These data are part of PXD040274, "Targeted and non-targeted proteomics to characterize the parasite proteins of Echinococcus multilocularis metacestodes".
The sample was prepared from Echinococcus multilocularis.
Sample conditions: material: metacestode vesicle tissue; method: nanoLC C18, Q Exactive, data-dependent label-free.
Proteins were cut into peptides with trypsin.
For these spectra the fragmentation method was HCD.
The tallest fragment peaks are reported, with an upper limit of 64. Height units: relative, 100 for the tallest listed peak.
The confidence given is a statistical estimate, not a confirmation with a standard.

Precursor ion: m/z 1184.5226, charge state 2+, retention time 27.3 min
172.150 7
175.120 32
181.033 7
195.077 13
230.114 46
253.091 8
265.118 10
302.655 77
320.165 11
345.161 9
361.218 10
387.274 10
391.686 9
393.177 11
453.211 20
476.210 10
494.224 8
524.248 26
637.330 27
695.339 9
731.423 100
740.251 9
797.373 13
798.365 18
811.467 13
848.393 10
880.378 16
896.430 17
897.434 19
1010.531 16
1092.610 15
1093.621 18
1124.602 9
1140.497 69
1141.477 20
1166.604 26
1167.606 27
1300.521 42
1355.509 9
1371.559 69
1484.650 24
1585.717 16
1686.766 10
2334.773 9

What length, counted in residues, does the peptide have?
Its length is 20 residues.

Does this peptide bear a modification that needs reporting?
Yes, report carbamidomethylation on C11, carbamidomethylation on C14 and carbamidomethylation on C15.

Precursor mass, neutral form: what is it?
Using (m/z − 1.00728) × 2, the mass is 2367.031 Da.

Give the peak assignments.
175.120 y1 +R, 361.218 y3 +SV, 880.378 y7, 1140.497 y9 +PY, 1300.521 y10 +C[Carbamidomethyl], 1371.559 y11 +A, 1484.650 y12 +I, 1585.717 y13 +T, 1686.766 y14 +T, 230.114 b2 +TQ, 393.177 b3 +Y, 494.224 b4 +T, 476.210 b4-H2O, 345.161 internal IAC[Carbamidomethyl]

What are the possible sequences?
TQYTSTTTIAC[Carbamidomethyl]PYC[Carbamidomethyl]C[Carbamidomethyl]QASVR
Conf.: 99%
Also possible: none in contention

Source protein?
Expressed conserved protein (EmuJ_000701500, A0A068Y8B9), residues 2845 to 2864.

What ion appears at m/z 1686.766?
The ion at m/z 1686.766 is y14, corresponding to the last 14 residues (TTIACPYCCQASVR), charge 1+.

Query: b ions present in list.
b2, b3 and b4.

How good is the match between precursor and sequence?
The calculated m/z equals 1184.5220; accordingly, the error equals +0.5 ppm.